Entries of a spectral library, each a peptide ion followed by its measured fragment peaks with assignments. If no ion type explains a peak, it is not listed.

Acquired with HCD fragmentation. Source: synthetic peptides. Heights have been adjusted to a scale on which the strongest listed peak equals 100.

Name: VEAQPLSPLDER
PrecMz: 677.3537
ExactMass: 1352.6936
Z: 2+
MZ: [101.071, 200.103, 201.123, 229.118, 298.176, 300.155, 304.161, 311.135, 329.146, 400.219, 410.199, 428.214, 463.750, 518.774, 527.780, 554.784, 623.340, 629.325, 638.350, 716.357, 725.381, 829.441, 926.493, 1037.528, 1054.551, 1125.589]
intensity: [1, 9, 10, 30, 1, 12, 8, 2, 4, 3, 1, 14, 17, 7, 2, 2, 1, 12, 1, 10, 2, 4, 100, 2, 3, 7]
label: ["immonium Q", "internal AQ", "a2", "b2", "internal PLS", "b3", "y2", "internal EAQ-H2O", "internal EAQ", "a4", "b4-H2O", "b4", "y8^2", "y9-H2O^2", "y9^2", "y10-NH3^2", "internal PLSPLD", "y5", "b6", "y6", "b7", "y7", "y8", "y9-NH3", "y9", "y10"]
Confidence: 99%

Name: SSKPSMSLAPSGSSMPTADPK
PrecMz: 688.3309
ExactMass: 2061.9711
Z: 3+
MZ: [129.102, 130.086, 147.113, 157.097, 167.081, 169.097, 173.128, 185.092, 201.122, 224.103, 226.154, 242.114, 244.165, 298.123, 316.132, 329.145, 359.191, 385.171, 403.161, 430.230, 587.283, 587.773, 618.292, 628.330, 705.322, 800.395, 818.408, 846.395, 889.440, 933.441, 990.455, 1077.488, 1174.537]
intensity: [44, 6, 16, 13, 7, 6, 5, 16, 5, 9, 12, 7, 100, 5, 5, 5, 5, 66, 9, 5, 12, 18, 7, 57, 24, 6, 19, 12, 23, 7, 17, 26, 23]
label: ["y1-H2O", "y1-NH3", "y1", "internal PS-CO", "internal PS-H2O", "internal AP", "internal SL-CO", "internal PS", "internal SL", "internal PSG-H2O", "y2-H2O", "internal PSG", "y2", "internal PSM-H2O", "internal PSM", "internal PSGS", "y3", "internal PTAD", "internal PSMS", "y4", "internal PSMSLA", "y12^2", "b6", "y6", "b7", "b8-H2O", "b8", "y8", "b9", "y9", "y10", "y11", "y12"]
Confidence: 99%